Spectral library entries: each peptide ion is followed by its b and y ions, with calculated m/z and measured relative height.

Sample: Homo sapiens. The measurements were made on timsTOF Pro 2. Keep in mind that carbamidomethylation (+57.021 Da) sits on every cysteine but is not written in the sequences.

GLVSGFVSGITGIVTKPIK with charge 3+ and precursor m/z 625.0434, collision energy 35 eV
BEGIN PEAKS
357.250=20 "y3"
485.345=42 "y4"
535.353=70 "y10(2+)"
563.863=83 "y11(2+)"
586.392=80 "y5"
607.379=87 "y12(2+)"
656.914=100 "y13(2+)"
660.372=65 "b7"
685.461=66 "y6"
730.448=92 "y14(2+)"
747.404=46 "b8"
758.958=75 "y15(2+)"
798.545=76 "y7"
802.475=94 "y16(2+)"
852.009=60 "y17(2+)"
855.566=50 "y8"
956.614=65 "y9"
1069.698=67 "y10"
1126.719=46 "y11"
1188.662=35 "b13"
1213.751=36 "y12"
END PEAKS

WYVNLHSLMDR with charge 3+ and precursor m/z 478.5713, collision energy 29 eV
BEGIN PEAKS
350.150=16 "b2"
379.684=19 "y6(2+)"
421.186=10 "y3"
493.248=11 "y8(2+)"
534.270=24 "y4"
542.782=13 "y9(2+)"
563.261=4 "b4"
621.302=100 "y5"
624.314=16 "y10(2+)"
676.345=6 "b5"
758.361=38 "y6"
871.445=19 "y7"
985.488=21 "y8"
1084.557=6 "y9"
END PEAKS

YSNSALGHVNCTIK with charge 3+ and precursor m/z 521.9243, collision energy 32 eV
BEGIN PEAKS
251.103=14 "b2"
260.197=15 "y2"
361.245=13 "y3"
365.146=9 "b3"
436.226=32 "y7(2+)"
464.737=16 "y8(2+)"
465.227=18 "b9(2+)"
521.275=38 "y4"
521.279=40 "y9(2+)"
522.249=18 "b10(2+)"
556.798=40 "y10(2+)"
600.314=27 "y11(2+)"
602.264=8 "b11(2+)"
635.318=46 "y5"
657.335=22 "y12(2+)"
693.320=12 "b7"
700.851=39 "y13(2+)"
734.387=24 "y6"
830.379=5 "b8"
871.445=28 "y7"
928.467=100 "y8"
929.448=9 "b9"
1041.551=11 "y9"
1043.490=4 "b10"
1112.588=9 "y10"
1199.620=6 "y11"
1203.521=3 "b11"
END PEAKS

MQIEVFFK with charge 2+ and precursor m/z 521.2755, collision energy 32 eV
BEGIN PEAKS
260.106=45 "b2"
294.181=72 "y2"
441.250=32 "y3"
502.233=28 "b4"
540.318=59 "y4"
601.301=16 "b5"
669.361=34 "y5"
782.445=100 "y6"
910.503=48 "y7"
END PEAKS